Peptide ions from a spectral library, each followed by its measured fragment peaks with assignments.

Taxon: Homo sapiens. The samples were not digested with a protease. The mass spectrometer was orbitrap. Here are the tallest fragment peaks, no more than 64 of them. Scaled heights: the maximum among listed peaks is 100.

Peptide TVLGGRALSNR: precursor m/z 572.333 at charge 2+
(110.071, 2)
(112.087, 2) [imm(R-NH3)]
(120.081, 1)
(129.102, 6)
(136.076, 4)
(140.071, 1)
(173.129, 20) [a2]
(175.119, 7) [y1]
(185.092, 1)
(201.123, 8) [b2]
(203.103, 2)
(217.082, 2)
(231.098, 1)
(245.077, 1)
(315.177, 1)
(364.719, 2)
(489.278, 1) [y4]
(521.810, 1) [y10 2+]
(560.315, 3) [y5]
(563.329, 2) [prec-H2O 2+]
(621.356, 2)
(643.425, 1)
(756.412, 2) [y7-NH3]
(770.425, 2)
(771.522, 1)
(788.439, 1)
(796.406, 1)
(813.433, 16) [y8-NH3]
(830.459, 2) [y8]
(883.510, 4)
(901.521, 1)
(909.492, 2)
(912.416, 1)
(926.517, 22) [y9-NH3]
(941.553, 2) [a10]
(943.542, 4) [y9]
(969.548, 3) [b10]
(970.537, 2)
(987.558, 3)
(1030.527, 2)
(1099.631, 12)
(1126.635, 7)
(1143.660, 100) [prec]
Match confidence: secure

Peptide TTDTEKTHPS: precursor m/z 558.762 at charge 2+
(83.672, 17)
(84.045, 2) [imm(E-H2O)]
(84.081, 2) [imm(K-NH3)]
(86.097, 9)
(87.045, 2)
(93.158, 5)
(100.112, 2)
(112.076, 2)
(129.103, 12)
(130.087, 15)
(130.725, 7)
(130.739, 14)
(130.751, 7)
(136.076, 5)
(137.359, 2)
(146.409, 1)
(157.097, 9)
(157.430, 1)
(159.077, 2)
(163.268, 1)
(164.693, 1)
(174.573, 1)
(175.108, 26) [a2]
(182.081, 3)
(185.092, 8) [b2-H2O]
(187.072, 1)
(189.087, 3)
(203.103, 17) [b2]
(210.099, 2)
(217.082, 3)
(243.134, 2)
(300.120, 4) [b3-H2O]
(318.130, 3) [b3]
(457.258, 4)
(475.253, 2)
(483.774, 2)
(489.967, 2)
(501.784, 3)
(522.957, 4)
(529.246, 4)
(530.257, 1)
(547.877, 2)
(611.316, 7)
(698.346, 20) [y6]
(745.443, 3)
(799.395, 38) [y7]
(896.413, 8) [b8-H2O]
(914.422, 77) [b8]
(984.548, 34)
(1015.462, 5) [y9]
(1097.644, 31)
(1115.646, 100)
(1117.357, 4)
(1144.312, 3)
Match confidence: secure

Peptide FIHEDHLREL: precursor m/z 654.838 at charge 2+
(110.071, 76) [imm(H)]
(112.087, 4) [imm(R-NH3)]
(113.060, 4)
(120.081, 44) [imm(F)]
(129.102, 17)
(136.076, 10)
(175.119, 8)
(181.097, 3)
(182.081, 5)
(184.074, 10)
(187.107, 3)
(189.087, 3)
(199.180, 5)
(203.081, 6)
(215.139, 12)
(217.082, 4)
(221.128, 3)
(223.155, 4) [internal IH-CO]
(226.119, 5)
(227.032, 7)
(233.165, 17) [a2]
(239.114, 9) [internal HE-CO]
(243.134, 13) [y2-H2O]
(251.150, 10) [internal IH]
(267.109, 10) [internal HE]
(275.126, 4)
(308.197, 3)
(311.146, 7)
(331.114, 5)
(342.156, 11)
(364.125, 4) [internal HED-H2O]
(380.208, 4) [b3-H2O]
(382.135, 10) [internal HED]
(398.218, 10) [b3]
(417.244, 7) [y3]
(450.281, 5)
(456.232, 3) [y7 2+]
(506.751, 4)
(530.329, 7) [y4]
(554.267, 6)
(587.314, 5)
(600.340, 3)
(632.280, 5)
(651.320, 4)
(667.388, 51) [y5]
(698.432, 4)
(707.347, 24)
(782.414, 31) [y6]
(798.374, 7)
(834.409, 26)
(838.481, 11)
(879.395, 6)
(893.448, 7) [y7-H2O]
(911.458, 60) [y7]
(920.469, 3)
(935.439, 30)
(1028.483, 4)
(1048.517, 100)
(1066.497, 17)
(1081.470, 4)
(1179.609, 3)
(1179.711, 4)
(1243.696, 60)
(1326.005, 3)
Match confidence: secure

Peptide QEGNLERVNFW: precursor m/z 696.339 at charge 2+
(110.071, 72)
(120.081, 100) [imm(F)]
(129.102, 36)
(133.086, 17)
(136.076, 87)
(159.092, 15) [imm(W)]
(166.061, 5)
(166.086, 5)
(183.149, 5)
(184.073, 5)
(188.071, 20)
(205.097, 16) [y1]
(207.124, 8)
(211.144, 5)
(212.103, 8)
(235.119, 23)
(241.082, 6) [b2-NH3]
(258.099, 7)
(259.123, 7)
(275.126, 18)
(283.144, 5)
(308.197, 5)
(318.156, 7)
(354.141, 5)
(382.154, 9)
(394.173, 11)
(421.281, 7)
(459.220, 6)
(482.199, 9)
(499.266, 5) [internal ERVN]
(550.324, 8)
(563.265, 7)
(568.334, 10)
(596.320, 15)
(599.376, 9)
(619.257, 5)
(628.260, 9)
(645.262, 5)
(660.318, 17)
(667.271, 9)
(678.427, 7)
(685.282, 41)
(721.377, 7) [y5]
(728.323, 28)
(738.306, 13)
(756.318, 74)
(823.365, 7)
(841.513, 7)
(850.420, 10) [y6]
(873.370, 5)
(891.384, 18)
(919.381, 26)
(958.479, 9)
(960.427, 16)
(963.505, 7) [y7]
(1022.501, 8) [b9-H2O]
(1023.486, 11) [b9-NH3]
(1076.500, 5)
(1134.569, 29) [y9]
(1142.562, 8)
(1263.614, 5) [y10]
(1356.642, 5)
(1373.657, 14)
(1391.732, 8)
Match confidence: secure